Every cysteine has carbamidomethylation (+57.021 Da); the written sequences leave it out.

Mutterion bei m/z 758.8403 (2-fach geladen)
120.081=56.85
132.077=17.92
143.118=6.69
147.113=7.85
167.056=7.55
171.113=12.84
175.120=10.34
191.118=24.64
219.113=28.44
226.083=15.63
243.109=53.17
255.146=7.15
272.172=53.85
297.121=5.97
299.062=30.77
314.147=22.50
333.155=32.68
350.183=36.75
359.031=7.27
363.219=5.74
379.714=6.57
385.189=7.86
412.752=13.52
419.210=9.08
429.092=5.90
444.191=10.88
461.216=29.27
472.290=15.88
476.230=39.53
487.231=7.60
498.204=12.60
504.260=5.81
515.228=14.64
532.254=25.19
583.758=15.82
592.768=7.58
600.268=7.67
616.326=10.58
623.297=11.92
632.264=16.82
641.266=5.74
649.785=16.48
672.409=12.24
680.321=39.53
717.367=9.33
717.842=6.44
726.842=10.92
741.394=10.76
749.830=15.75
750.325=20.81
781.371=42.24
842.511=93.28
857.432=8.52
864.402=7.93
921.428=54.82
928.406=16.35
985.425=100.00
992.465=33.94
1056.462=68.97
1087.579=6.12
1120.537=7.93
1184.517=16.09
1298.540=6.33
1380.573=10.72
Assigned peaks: y9 985.425, y10 1056.462, Imm-F 120.081, y9-CH4SO 921.428, y2 272.172, NQ internal 243.109, y7 781.371, y4 476.230, y6 680.321, y10-CH4SO 992.465, b3 333.155, b4 461.216, b2 219.113, b5 532.254, a2 191.118, ANQ internal 314.147, p-NH3++ 750.325, y12++ 649.785, y8 928.406, y11 1184.517, y11-H2O++ 583.758, p-H2O++ 749.830, b5-NH3 515.228, y5 623.297, p-CH4SO++ 726.842, b4-NH3 444.191, y6-CH4SO 616.326, y1 175.120, y7-CH4SO 717.367, y3 419.210, y8-CH4SO 864.402, y11++ 592.768, y2-NH3 255.146, a5 504.260, y12-NH3++ 641.266
Leading candidate: FANQAGM(+15.99)TGFGM(+15.99)PR
Confidence: 99%
Also possible: none
Explained intensity: 69%; Cleavages seen: 12 of 13; Protein: Calponin-like protein OV9M (clik-1, Q23050)

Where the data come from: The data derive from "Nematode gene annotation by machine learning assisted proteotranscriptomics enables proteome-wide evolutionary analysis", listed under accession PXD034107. Taxon: Caenorhabditis elegans. 75 µg protein per species run on 4-12% Bis-Tris gel, eight slices, in-gel trypsin digestion, C18 StageTip desalting; nanoLC C18 reversed phase, DDA HCD on Q Exactive Plus or Exploris 480, positive mode. Conditions of this sample: fraction: gel slice 7. The protein sample was treated with trypsin for digestion. Ion dissociation was performed by HCD.